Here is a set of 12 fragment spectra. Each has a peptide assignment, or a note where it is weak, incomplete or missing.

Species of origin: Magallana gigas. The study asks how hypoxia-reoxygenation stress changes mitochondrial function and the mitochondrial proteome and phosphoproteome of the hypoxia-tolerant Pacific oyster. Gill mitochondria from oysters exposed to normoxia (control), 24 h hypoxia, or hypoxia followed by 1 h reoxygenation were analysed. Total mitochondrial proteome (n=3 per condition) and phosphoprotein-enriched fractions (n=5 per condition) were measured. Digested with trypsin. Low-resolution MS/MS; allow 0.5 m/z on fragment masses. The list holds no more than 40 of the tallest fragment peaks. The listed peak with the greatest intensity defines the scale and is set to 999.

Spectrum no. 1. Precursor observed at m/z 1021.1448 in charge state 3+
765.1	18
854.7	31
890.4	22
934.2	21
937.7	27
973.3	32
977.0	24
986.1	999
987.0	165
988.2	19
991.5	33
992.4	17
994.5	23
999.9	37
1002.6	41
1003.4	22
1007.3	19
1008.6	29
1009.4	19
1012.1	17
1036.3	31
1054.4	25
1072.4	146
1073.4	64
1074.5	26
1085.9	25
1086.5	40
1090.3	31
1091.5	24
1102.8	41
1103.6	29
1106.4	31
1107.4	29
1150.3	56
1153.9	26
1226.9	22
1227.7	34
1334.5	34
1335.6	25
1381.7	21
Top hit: DWLESMGATVPPPNEPEEPKEPQPEEK via the M+1 peak [90%]
Calculated monoisotopic mass: 3059.4070 Da
Intensity explained: 60%
Measured neutral mass: 3060.413 Da (M+1 peak)
Ions assigned:
- 890.4: b8+
- 986.1: y17++
- 991.5: b9+
- 992.4: b9+ 13C
- 1072.4: b10-H2O+
- 1073.4: b10-H2O+ 13C
- 1090.3: b10+
- 1091.5: b10+ 13C
- 1150.3: y21++
- 1381.7: b13+

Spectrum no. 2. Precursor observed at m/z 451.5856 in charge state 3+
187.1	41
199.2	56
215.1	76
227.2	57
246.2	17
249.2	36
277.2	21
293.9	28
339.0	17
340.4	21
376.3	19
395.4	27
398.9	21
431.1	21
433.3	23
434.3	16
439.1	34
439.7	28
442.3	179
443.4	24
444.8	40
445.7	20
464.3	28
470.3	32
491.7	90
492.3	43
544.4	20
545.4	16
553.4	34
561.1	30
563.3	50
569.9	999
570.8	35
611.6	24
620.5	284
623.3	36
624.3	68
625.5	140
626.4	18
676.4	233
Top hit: ITGVWGGIVGTHR [90%]
Calculated monoisotopic mass: 1351.7361 Da
Intensity explained: 57%
Measured neutral mass: 1351.735 Da
Ions assigned:
- 187.1: a2+
- 215.1: b2+
- 398.9: y8++
- 442.3: b9++
- 470.3: y4+
- 491.7: y9++
- 569.9: y11++
- 620.5: y12++

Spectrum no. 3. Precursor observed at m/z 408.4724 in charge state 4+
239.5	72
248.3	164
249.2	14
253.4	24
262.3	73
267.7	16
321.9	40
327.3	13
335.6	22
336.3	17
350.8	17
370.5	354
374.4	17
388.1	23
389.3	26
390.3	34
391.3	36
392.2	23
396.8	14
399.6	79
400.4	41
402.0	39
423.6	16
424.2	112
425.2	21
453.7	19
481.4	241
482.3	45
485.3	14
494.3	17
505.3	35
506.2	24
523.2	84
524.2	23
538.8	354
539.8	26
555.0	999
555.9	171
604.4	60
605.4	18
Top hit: QHSAVFDRPVSLFK [90%]
Calculated monoisotopic mass: 1629.8627 Da
Intensity explained: 55%
Measured neutral mass: 1629.860 Da
Ions assigned:
- 370.5: y9+++
- 389.3: y3-H2O+
- 424.2: b4+
- 425.2: b4+ 13C
- 481.4: y8++
- 505.3: b5-H2O+
- 523.2: b5+
- 524.2: b5+ 13C
- 555.0: y9++

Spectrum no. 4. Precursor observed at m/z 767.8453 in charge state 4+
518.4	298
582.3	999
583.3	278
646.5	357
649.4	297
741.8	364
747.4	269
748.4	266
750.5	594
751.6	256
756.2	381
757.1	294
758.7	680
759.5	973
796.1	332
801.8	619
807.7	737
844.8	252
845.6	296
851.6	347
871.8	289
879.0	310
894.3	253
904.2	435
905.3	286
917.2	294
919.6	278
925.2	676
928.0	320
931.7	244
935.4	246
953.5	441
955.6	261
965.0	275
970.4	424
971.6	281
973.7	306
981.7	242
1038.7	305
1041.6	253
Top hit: YNQEIQEAM(+15.99)IFENHYTQYTMETLR [85%]
Calculated monoisotopic mass: 3067.3692 Da
Intensity explained: 17%
Measured neutral mass: 3067.352 Da
Ions assigned:
- 518.4: y4+
- 649.4: y5+
- 750.5: y6+
- 751.6: y6+ 13C
- 845.6: y20+++
- 917.2: y14++
- 973.7: y15++
- 1041.6: y8+

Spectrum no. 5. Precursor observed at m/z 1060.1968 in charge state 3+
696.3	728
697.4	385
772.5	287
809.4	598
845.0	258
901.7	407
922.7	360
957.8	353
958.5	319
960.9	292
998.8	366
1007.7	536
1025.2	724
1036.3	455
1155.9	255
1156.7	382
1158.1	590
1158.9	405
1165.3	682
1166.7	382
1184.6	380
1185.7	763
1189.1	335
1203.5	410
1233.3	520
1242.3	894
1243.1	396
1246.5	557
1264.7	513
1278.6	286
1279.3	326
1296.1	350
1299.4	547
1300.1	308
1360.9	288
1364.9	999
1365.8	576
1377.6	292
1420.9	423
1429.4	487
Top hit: FGLQHFGFGPDPDVSSLLVENLLNMEFR [90%]
Calculated monoisotopic mass: 3177.5594 Da
Intensity explained: 53%
Measured neutral mass: 3177.569 Da
Ions assigned:
- 696.3: y5+
- 697.4: y5+ 13C
- 809.4: y6+
- 845.0: b16++
- 901.7: b17++
- 922.7: y7+
- 957.8: b18++
- 1007.7: b19++
- 1036.3: y8+
- 1165.3: y9+
- 1185.7: b22++
- 1203.5: b11+
- 1242.3: b23++
- 1264.7: y10+
- 1299.4: b24++
- 1364.9: b25++
- 1377.6: y11+
- 1429.4: b26++

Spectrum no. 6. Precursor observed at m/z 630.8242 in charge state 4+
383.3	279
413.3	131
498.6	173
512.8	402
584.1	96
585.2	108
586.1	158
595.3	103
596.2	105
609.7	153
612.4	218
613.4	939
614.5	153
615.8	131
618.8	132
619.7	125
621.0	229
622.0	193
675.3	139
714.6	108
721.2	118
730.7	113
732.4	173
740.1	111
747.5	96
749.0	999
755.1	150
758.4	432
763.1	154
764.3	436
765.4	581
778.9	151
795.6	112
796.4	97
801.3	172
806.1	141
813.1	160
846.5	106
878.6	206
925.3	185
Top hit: VELAPWNDVFSPSSILPASFTSR [90%]
Calculated monoisotopic mass: 2519.2696 Da
Intensity explained: 35%
Measured neutral mass: 2519.268 Da
Ions assigned:
- 413.3: b4+
- 512.8: b9++
- 621.0: b11-H2O++
- 675.3: y13++
- 749.0: y14++
- 765.4: y7+
- 813.1: b15-H2O++
- 878.6: y8+ or b16++
- 925.3: b8+

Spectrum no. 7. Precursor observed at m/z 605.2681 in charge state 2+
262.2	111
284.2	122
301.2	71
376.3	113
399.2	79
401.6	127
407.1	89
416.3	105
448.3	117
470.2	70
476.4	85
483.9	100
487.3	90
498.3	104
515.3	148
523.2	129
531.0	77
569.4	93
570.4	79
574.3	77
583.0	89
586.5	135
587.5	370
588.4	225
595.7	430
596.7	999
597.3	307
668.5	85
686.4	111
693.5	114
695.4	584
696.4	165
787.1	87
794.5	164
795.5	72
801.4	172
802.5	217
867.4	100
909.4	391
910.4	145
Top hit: WNDVSC(+57.02)SVSR [99%]
Calculated monoisotopic mass: 1208.5244 Da
Intensity explained: 51%
Measured neutral mass: 1208.522 Da
Ions assigned:
- 262.2: y2+
- 284.2: b2-NH3+
- 301.2: b2+
- 399.2: b3-NH3+
- 416.3: b3+
- 448.3: y4+
- 487.3: a4+
- 498.3: b4-NH3+
- 515.3: b4+
- 574.3: a5+
- 596.7: precursor-H2O++
- 695.4: y6+
- 696.4: y6+ 13C
- 794.5: y7+
- 795.5: y7+ 13C
- 909.4: y8+
- 910.4: y8+ 13C

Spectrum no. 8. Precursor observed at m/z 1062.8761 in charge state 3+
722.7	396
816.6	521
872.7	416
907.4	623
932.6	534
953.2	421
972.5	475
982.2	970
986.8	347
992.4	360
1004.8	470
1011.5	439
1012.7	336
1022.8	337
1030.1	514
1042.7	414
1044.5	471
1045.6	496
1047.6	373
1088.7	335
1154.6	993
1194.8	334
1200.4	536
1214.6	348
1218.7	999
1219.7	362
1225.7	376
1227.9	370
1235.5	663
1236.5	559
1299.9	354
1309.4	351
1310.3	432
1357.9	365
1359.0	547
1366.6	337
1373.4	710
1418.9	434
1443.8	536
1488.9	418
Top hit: IVTQFQYTGWPDHGIPDDIDVILTMIAK [60%]
Measured neutral mass: 3185.606 Da
Ions assigned:
- 872.7: b15++
- 982.2: y18++
- 992.4: y26+++
- 1235.5: y22++
- 1299.9: y23++
- 1373.4: y24++
- 1443.8: y13+

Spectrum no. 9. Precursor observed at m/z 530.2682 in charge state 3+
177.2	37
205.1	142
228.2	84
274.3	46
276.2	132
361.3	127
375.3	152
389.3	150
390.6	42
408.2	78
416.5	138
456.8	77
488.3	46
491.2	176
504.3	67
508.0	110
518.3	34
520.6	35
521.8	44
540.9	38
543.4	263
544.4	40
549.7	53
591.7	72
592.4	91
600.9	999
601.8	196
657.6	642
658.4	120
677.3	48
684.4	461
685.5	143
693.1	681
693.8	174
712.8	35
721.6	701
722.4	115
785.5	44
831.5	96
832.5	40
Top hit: FGALDATVHSVMANR [99%]
Calculated monoisotopic mass: 1587.7828 Da
Intensity explained: 65%
Measured neutral mass: 1587.783 Da
Ions assigned:
- 177.2: a2+
- 205.1: b2+
- 276.2: b3+
- 361.3: a4+
- 389.3: b4+
- 491.2: y4+
- 504.3: b5+
- 508.0: y9++
- 540.9: b11-H2O++
- 543.4: y10++
- 549.7: b11++
- 600.9: y11++
- 657.6: y12++
- 677.3: y6+
- 693.1: y13++
- 721.6: y14++

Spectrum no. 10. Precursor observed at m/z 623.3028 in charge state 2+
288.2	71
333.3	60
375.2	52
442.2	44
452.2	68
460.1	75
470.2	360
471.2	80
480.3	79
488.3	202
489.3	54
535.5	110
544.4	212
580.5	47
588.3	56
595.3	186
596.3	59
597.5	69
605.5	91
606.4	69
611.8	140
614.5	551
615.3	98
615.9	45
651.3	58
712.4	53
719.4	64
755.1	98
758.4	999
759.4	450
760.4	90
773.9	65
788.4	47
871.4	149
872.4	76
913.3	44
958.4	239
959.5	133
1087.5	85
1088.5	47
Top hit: SAESIYDFSVK [99%]
Calculated monoisotopic mass: 1244.5925 Da
Intensity explained: 78%
Measured neutral mass: 1244.591 Da
Ions assigned:
- 288.2: b3+
- 333.3: y3+
- 375.2: b4+
- 470.2: b5-H2O+
- 471.2: b5-H2O+ 13C
- 480.3: y4+
- 488.3: b5+
- 489.3: b5+ 13C
- 535.5: y9-H2O++
- 544.4: y9++
- 595.3: y5+
- 596.3: y5+ 13C
- 614.5: precursor-H2O++
- 651.3: b6+
- 758.4: y6+
- 759.4: y6+ 13C
- 871.4: y7+
- 872.4: y7+ 13C
- 913.3: b8+
- 958.4: y8+
- 959.5: y8+ 13C
- 1087.5: y9+
- 1088.5: y9+ 13C

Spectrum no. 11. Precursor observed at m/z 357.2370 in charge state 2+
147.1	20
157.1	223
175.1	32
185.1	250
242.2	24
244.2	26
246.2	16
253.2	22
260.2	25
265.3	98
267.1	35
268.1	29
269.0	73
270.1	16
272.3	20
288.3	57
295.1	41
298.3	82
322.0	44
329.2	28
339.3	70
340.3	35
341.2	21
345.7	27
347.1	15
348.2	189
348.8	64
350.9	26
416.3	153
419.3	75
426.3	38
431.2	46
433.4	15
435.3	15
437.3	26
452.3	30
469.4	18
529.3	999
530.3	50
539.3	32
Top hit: AIAAVIR [80%]
Measured neutral mass: 712.459 Da
Ions assigned:
- 157.1: a2+ or y1-H2O+
- 175.1: y1+
- 185.1: b2+
- 265.3: y5++
- 288.3: y2+
- 348.2: precursor-H2O++
- 426.3: b5+
- 529.3: y5+
- 530.3: y5+ 13C
- 539.3: b6+

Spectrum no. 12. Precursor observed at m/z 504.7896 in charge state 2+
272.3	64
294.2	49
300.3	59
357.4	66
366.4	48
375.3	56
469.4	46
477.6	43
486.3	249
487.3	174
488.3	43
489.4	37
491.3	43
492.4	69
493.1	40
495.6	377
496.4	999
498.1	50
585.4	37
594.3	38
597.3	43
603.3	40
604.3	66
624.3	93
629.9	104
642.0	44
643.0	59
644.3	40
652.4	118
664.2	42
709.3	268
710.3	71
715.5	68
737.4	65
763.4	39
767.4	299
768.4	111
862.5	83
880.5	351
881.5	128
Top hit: KLDSSIAFK [99%]
Calculated monoisotopic mass: 1007.5651 Da
Intensity explained: 36%
Measured neutral mass: 1007.565 Da
Ions assigned:
- 294.2: y2+
- 357.4: b3+
- 495.6: precursor-H2O++
- 644.3: b6+
- 652.4: y6+
- 715.5: b7+
- 767.4: y7+
- 768.4: y7+ 13C
- 862.5: b8+
- 880.5: y8+
- 881.5: y8+ 13C